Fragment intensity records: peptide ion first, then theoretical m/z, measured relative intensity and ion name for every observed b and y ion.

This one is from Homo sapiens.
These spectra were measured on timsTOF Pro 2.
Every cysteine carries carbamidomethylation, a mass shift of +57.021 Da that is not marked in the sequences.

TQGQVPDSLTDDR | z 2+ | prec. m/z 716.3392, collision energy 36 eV
290.1459|100% y2; 415.1936|53% b4
514.2620|61% b5; 706.3366|69% y6
918.4163|76% y8; 926.4578|40% b9
1017.4847|83% y9; 1202.5648|12% y11

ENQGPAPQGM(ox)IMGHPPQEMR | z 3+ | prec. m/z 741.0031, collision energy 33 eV
372.1514|91% b3; 597.2627|69% b6
660.3134|90% y5; 757.3661|48% y6
764.3469|100% y13++; 812.8733|46% y14++
896.9182|49% y16++; 925.4290|85% y17++
1082.4869|62% y9

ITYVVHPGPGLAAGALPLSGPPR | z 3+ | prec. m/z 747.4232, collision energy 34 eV
362.2110|55% y7++; 426.2459|33% y4
477.2708|58% b4; 513.2780|30% y5
567.8190|51% b11++; 603.3375|55% b12++
626.3621|30% y6; 638.8561|58% b13++
702.8854|52% b15++; 713.3981|14% b6
723.4148|100% y7; 764.4357|54% y17++
836.4988|36% y8; 882.4994|44% y19++
907.5359|17% y9; 908.0118|31% b19++
964.5251|40% b9; 964.5574|21% y10
1013.5652|56% y21++; 1021.5466|35% b10
1035.5946|49% y11; 1064.0891|45% y22++
1134.6306|18% b11; 1205.6677|9% b12
1276.7048|24% b13; 1517.8475|33% b16

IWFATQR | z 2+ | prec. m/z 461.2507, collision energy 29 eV
300.1707|59% b2; 404.2252|40% y3
475.2623|49% y4; 619.3239|42% b5
622.3307|100% y5; 747.3824|29% b6
808.4100|52% y6

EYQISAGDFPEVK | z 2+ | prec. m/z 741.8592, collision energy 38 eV
293.1132|42% b2; 421.1718|93% b3
472.2766|92% y4; 534.2559|57% b4
619.3450|47% y5; 621.2878|53% b5
734.3719|19% y6; 749.3464|54% b7
791.3934|82% y7; 862.4305|37% y8
949.4625|100% y9; 1011.4418|49% b9
1062.5466|73% y10; 1190.6052|52% y11

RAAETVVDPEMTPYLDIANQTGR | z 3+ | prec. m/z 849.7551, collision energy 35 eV
232.1404|46% y2; 364.2085|58% b7++
380.2090|75% y7++; 529.2729|53% b5
534.7697|37% b10++; 575.2896|52% y5
600.2899|14% b11++; 624.3226|100% y11++
628.3413|66% b6; 646.3267|96% y6
650.8137|84% b12++; 674.8464|96% y12++
699.3401|91% b13++; 727.4097|42% b7
740.3666|44% y13++; 759.4108|53% y7
780.8718|45% b14++; 842.4366|42% b8
853.4144|66% y15++; 874.4377|60% y8
894.9273|91% b16++; 951.4693|64% b17++
986.9879|47% b18++; 1068.5320|45% b10
1150.5851|26% y10; 1247.6378|46% y11
1300.6202|49% b12; 1348.6855|37% y12